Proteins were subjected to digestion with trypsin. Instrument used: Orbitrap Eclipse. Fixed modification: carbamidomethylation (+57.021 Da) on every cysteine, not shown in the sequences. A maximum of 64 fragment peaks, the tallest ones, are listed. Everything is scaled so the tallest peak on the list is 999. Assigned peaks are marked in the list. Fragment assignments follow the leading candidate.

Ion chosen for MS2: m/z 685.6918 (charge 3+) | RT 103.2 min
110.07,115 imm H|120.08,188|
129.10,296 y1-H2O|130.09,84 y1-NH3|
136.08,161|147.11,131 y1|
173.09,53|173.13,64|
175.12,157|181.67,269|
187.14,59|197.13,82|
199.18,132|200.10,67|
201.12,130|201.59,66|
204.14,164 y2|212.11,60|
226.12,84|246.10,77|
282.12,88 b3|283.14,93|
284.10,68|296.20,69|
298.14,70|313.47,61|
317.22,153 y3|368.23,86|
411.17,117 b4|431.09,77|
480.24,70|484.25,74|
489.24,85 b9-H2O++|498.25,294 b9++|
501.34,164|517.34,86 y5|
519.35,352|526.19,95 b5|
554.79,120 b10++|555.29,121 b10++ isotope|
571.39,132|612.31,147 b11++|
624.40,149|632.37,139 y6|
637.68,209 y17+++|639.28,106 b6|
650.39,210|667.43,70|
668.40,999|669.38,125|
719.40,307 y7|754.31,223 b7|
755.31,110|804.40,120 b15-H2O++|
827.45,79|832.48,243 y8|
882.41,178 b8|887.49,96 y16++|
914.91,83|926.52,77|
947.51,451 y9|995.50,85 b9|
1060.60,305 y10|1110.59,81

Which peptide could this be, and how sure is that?
#1 GSHEDIDKLLDISDSILGK (confidence 0.99)